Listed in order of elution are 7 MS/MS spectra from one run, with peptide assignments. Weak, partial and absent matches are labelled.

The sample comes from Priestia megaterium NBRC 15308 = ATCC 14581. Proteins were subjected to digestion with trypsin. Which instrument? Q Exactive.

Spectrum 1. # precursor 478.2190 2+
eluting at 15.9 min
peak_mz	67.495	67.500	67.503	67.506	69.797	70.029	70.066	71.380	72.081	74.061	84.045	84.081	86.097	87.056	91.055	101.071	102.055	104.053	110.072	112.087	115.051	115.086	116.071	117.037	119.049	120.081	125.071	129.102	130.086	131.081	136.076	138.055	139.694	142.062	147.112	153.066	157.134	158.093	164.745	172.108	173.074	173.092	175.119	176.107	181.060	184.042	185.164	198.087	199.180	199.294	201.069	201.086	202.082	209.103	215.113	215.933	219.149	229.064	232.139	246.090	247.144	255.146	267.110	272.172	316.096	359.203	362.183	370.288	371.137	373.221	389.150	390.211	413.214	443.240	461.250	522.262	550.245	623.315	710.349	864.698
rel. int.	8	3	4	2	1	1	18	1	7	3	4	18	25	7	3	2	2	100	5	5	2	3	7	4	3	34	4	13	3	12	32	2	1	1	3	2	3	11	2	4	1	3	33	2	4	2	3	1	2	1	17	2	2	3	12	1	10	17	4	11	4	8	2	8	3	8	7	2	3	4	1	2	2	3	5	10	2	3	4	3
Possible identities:
1. MNSTYSPR, probability 99%
Peak assignments: immonium P at 70.066 | immonium T at 74.061 | immonium N at 87.056 | immonium M at 104.053 | immonium R-NH3 at 112.087 | immonium Y at 136.076 | y1-NH3 at 158.093 | y1 at 175.119 | int NS at 202.082 | b2-NH3 at 229.064 | b2 at 246.090 | y2-NH3 at 255.146 | y2 at 272.172 | b3-NH3 at 316.096 | y3 at 359.203 | y4 at 522.262 | y5 at 623.315 | y6 at 710.349

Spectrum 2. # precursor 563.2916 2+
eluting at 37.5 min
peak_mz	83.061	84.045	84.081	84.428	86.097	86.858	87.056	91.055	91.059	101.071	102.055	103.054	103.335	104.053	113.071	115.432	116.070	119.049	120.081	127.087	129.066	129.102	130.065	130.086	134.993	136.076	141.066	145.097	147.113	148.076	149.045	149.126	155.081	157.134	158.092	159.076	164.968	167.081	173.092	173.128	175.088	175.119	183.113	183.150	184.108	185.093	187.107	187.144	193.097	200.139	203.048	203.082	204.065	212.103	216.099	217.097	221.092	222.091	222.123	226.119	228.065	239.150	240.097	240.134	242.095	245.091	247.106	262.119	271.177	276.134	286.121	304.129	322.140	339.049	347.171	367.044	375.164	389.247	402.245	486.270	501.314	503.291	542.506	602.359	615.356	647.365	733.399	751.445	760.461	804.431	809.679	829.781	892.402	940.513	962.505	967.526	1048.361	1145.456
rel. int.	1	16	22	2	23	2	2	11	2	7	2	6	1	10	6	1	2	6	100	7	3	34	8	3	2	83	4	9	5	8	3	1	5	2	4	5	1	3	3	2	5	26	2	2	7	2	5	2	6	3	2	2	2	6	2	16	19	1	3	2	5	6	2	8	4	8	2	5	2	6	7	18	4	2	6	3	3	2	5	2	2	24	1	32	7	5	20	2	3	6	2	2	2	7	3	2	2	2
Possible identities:
1. YGTAMVNTLR, probability 99%
Peak assignments: immonium L/I at 86.097 | immonium N at 87.056 | immonium M at 104.053 | immonium Y at 136.076 | y1-NH3 at 158.092 | y1 at 175.119 | a2 at 193.097 | b2-H2O at 203.082 | b2 at 221.092 | y2-NH3 at 271.177 | b3-H2O at 304.129 | b3 at 322.140 | b4-H2O at 375.164 | y3 at 389.247 | y4-NH3 at 486.270 | y4 at 503.291 | y5 at 602.359 | y6 at 733.399 | y7 at 804.431 | y9 at 962.505
Probable co-eluting peptide: FNTEQKPLDNVNIR/3 at m/z 563.30, with b2 at 262.119 | y3 at 402.245 | y4 at 501.314 | y5 at 615.356 | y8 at 940.513

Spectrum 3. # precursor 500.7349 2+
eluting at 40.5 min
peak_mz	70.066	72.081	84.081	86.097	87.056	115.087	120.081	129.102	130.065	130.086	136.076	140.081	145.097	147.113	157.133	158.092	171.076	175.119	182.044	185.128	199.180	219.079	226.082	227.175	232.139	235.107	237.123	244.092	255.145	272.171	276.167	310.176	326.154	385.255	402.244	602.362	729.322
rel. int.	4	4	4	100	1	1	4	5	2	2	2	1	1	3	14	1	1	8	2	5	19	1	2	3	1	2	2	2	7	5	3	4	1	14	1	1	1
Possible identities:
1. IADFEDYK, probability 90%
Peak assignments: immonium K-NH3 at 84.081 | immonium L/I at 86.097 | immonium F at 120.081 | y1-H2O at 129.102 | y1-NH3 at 130.086 | immonium Y at 136.076 | y1 at 147.113 | a2 at 157.133 | b2 at 185.128 | y2 at 310.176

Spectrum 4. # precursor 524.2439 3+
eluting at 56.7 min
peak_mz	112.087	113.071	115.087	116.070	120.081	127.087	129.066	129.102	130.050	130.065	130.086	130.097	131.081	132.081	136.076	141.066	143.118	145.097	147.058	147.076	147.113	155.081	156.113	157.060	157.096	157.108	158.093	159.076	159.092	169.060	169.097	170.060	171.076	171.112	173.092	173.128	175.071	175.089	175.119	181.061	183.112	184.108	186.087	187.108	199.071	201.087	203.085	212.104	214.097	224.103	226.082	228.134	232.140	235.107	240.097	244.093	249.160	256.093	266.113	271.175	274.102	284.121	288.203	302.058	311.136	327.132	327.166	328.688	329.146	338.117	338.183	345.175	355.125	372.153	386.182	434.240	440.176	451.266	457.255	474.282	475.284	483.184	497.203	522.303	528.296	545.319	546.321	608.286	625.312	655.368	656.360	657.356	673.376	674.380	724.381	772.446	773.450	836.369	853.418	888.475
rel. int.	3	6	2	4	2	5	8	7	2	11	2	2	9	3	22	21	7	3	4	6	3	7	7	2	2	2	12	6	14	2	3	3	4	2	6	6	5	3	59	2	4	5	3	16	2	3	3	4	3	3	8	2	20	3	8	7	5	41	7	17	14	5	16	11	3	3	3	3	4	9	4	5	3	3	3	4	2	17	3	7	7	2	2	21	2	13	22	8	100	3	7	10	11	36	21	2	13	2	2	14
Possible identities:
1. SSTAEGANEVCAYIR, probability 99%
Peak assignments: immonium R-NH3 at 112.087 | immonium Y at 136.076 | a2 at 147.076 | b2-H2O at 157.060 | y1-H2O at 157.108 | y1-NH3 at 158.093 | b2 at 175.071 | y1 at 175.119 | y2-NH3 at 271.175 | y2 at 288.203 | b4-H2O at 329.146 | int CAY at 338.117 | int EGAN at 372.153 | y3-NH3 at 434.240 | y3 at 451.266 | y4 at 522.303 | y5-NH3 at 608.286 | y5 at 625.312 | y6 at 724.381 | y7 at 853.418

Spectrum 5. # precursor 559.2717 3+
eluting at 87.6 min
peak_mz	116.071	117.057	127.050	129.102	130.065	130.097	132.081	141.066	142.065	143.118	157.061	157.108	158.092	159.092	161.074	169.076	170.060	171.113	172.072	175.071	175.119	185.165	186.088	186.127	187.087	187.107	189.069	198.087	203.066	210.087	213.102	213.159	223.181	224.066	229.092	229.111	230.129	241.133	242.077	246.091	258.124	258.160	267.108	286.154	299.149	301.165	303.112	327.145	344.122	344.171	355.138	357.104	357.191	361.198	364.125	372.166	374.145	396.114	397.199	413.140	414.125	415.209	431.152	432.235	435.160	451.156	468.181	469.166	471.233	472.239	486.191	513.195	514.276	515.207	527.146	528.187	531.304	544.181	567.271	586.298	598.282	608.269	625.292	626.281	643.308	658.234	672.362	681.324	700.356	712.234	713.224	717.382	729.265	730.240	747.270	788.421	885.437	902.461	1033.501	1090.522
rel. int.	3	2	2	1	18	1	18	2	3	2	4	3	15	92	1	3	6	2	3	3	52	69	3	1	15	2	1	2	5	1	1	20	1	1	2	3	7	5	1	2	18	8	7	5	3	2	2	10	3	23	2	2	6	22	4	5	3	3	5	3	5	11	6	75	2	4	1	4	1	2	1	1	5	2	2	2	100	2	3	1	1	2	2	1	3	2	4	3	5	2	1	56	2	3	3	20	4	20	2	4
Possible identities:
1. IVSDGNGMNAWVAWR, probability 99%
Peak assignments: int VA-CO at 143.118 | y1-H2O at 157.108 | y1-NH3 at 158.092 | immonium W at 159.092 | int GM-CO at 161.074 | int VA at 171.113 | int GN at 172.072 | int SD-CO at 175.071 | y1 at 175.119 | a2 at 185.165 | int NA at 186.088 | int VS at 187.107 | int GM at 189.069 | int SD at 203.066 | b2 at 213.159 | int GNG at 229.092 | int AW-CO at 230.129 | int MN at 246.091 | int AW at 258.124 | int WV-CO at 258.160 | int WV at 286.154 | int NGM at 303.112 | int DGNG at 344.122 | y2-NH3 at 344.171 | int AWV at 357.191 | y2 at 361.198 | int NAW at 372.166 | y3-NH3 at 415.209 | y3 at 432.235 | int NAWV at 471.233 | b5 at 472.239 | y4-NH3 at 514.276 | y4 at 531.304 | b7-H2O at 625.292 | b7-NH3 at 626.281 | b7 at 643.308 | y5-NH3 at 700.356 | y5 at 717.382 | y6 at 788.421 | y7-NH3 at 885.437 | y7 at 902.461 | y8 at 1033.501 | y9 at 1090.522

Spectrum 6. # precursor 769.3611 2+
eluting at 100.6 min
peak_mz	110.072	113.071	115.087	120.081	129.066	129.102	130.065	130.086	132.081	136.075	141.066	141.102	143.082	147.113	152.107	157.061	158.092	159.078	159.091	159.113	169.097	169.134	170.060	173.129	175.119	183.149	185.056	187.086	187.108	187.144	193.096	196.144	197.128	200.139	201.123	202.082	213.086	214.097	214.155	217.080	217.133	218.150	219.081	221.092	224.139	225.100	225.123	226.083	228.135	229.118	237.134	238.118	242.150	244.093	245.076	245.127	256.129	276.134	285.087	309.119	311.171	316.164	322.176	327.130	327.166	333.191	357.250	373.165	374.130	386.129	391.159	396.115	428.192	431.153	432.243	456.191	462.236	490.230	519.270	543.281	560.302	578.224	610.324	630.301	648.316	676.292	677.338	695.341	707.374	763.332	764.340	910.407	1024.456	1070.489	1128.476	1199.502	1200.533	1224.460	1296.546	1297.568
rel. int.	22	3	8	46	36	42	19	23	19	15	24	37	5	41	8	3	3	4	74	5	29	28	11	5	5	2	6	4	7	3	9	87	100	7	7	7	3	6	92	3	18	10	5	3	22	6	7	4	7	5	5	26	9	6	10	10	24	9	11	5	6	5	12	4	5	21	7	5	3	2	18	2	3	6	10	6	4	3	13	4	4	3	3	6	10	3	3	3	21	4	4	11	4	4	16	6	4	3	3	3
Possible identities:
1. QLPASMFDEWWK, probability 99%
Peak assignments: immonium F at 120.081 | y1-H2O at 129.102 | y1-NH3 at 130.086 | y1 at 147.113 | immonium W at 159.091 | a2 at 214.155 | b2-H2O at 224.139 | b2-NH3 at 225.123 | int PAS-H2O at 238.118 | b2 at 242.150 | int PAS at 256.129 | y2-NH3 at 316.164 | b3-NH3 at 322.176 | y2 at 333.191 | int DEW at 431.153 | y3 at 519.270 | int FDEW at 578.224 | y4-H2O at 630.301 | y4 at 648.316 | y5 at 763.332 | y6 at 910.407 | y8 at 1128.476 | y9 at 1199.502 | y10 at 1296.546

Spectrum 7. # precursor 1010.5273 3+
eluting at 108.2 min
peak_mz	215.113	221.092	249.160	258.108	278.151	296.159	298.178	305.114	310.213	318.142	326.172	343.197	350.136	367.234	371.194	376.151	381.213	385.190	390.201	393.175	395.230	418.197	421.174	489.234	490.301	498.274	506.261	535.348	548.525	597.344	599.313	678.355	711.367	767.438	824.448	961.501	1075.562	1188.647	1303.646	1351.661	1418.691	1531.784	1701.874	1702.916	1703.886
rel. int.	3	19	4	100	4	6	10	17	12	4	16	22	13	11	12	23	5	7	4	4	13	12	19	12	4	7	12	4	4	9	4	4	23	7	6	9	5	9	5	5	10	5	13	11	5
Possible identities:
1. GEAIYPTPVIGMVGLIDDLNHITTQYAK, probability 45%
2. GEAIYPTPVIGMVGLIDDINHITTQYAK, probability 45%
I/L variants: identical fragment masses.
Peak assignments (first sequence): b3 at 258.108 | int PTP-H2O at 278.151 | int PTP at 296.159 | int TPV at 298.178 | int PVI at 310.213 | a4 at 343.197 | int PVIG at 367.234 | b4 at 371.194 | y3 at 381.213 | int TQY at 393.175 | int PTPV at 395.230 | int PVIGM at 498.274 | int PVIGMV at 597.344 | y6 at 711.367 | y7 at 824.448 | y8 at 961.501 | y9 at 1075.562 | y10 at 1188.647 | y11 at 1303.646 | y12 at 1418.691 | y13 at 1531.784 | y15 at 1701.874